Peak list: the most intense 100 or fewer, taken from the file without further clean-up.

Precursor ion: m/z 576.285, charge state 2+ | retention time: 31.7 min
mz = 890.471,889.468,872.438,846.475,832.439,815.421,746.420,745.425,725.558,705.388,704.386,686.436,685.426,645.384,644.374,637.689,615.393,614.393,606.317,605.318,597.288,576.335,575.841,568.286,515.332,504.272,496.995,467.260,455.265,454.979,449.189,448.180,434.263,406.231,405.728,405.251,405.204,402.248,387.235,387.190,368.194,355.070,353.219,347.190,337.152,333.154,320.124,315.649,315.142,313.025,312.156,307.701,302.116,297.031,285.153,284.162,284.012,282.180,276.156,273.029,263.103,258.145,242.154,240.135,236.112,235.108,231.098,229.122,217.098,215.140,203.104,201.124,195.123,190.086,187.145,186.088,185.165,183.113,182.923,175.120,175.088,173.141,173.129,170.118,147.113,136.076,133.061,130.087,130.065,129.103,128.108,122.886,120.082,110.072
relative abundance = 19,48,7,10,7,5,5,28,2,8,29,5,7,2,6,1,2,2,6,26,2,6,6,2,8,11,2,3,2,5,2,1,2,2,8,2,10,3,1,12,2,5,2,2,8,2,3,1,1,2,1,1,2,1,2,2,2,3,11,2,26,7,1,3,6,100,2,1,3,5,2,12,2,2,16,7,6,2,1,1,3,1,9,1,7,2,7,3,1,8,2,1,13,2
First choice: DFGQVTVEEK, secure, 99%
Elemental formula: C50H78N12O19 | Theoretical neutral mass: 1150.5506 Da | Explained intensity: 64% | Source protein: Zinc finger protein 3 (ZNF3, P17036) | Location: 154-163 | Species: Homo sapiens | Order taken from the database: D1-F2
Peak identities: 147.11 y1; 276.16 y2; 405.20 y3; 504.27 y4; 605.32 y5; 704.39 y6; 832.44 y7; 889.47 y8; 263.10 b2; 320.12 b3; 448.18 b4; 129.10 y1-H2O; 130.09 y1-NH3; 258.15 y2-H2O; 387.19 y3-H2O; 815.42 y7-NH3; 872.44 y8-NH3; 302.12 b3-H2O; 235.11 a2; 173.13 int. VT-CO; 183.11 int. VT-H2O; 186.09 int. GQ; 201.12 int. VT; 333.15 int. FGQ; 120.08 immonium F; 236.11 a2 isotope; 606.32 y5 isotope; 705.39 y6 isotope; 890.47 y8 isotope

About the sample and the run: Source organism: Homo sapiens. Ions fragmented via HCD.